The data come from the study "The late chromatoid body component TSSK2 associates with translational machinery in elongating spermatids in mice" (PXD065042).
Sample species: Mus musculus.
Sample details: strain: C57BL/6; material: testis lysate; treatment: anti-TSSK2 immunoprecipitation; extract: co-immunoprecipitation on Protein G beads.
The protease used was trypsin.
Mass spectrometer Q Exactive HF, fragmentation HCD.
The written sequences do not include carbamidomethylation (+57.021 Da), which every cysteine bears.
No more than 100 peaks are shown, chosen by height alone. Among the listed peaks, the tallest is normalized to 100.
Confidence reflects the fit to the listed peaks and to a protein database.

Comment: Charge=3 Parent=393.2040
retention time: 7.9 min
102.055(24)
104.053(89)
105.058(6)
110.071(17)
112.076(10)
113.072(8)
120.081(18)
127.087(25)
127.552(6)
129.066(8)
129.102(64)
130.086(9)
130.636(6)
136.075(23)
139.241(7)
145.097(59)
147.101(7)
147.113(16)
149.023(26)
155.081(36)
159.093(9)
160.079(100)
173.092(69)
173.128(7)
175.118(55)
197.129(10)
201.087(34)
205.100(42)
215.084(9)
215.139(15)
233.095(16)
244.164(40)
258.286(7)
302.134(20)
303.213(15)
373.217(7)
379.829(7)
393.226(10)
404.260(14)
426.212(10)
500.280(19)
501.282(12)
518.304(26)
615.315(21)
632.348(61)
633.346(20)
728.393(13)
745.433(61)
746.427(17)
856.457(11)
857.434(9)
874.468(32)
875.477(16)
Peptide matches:
1. MTAELNNTKR (prob. 0.99)
Modifications: none
Molecular formula: C47H84N16O17S
Calculated mass: 1176.5921 Da
Precursor error: -1.6 ppm
Explained intensity: 44%
Protein match: Centrosomal protein of 72 kDa (Cep72, Q9D3R3)
Observed mass: 1176.590 Da
Interpreted peaks:
102.055 imm E
104.053 imm M
105.058 imm M isotope
175.118 y1+
205.100 a2+
215.084 b2-H2O+
233.095 b2+
302.134 internal TAE
303.213 y2+
373.217 y6++
404.260 y3+
518.304 y4+
615.315 y5-NH3+
632.348 y5+
633.346 y5+ isotope
728.393 y6-NH3+
745.433 y6+
856.457 y7-H2O+
857.434 y7-NH3+
874.468 y7+
875.477 y7+ isotope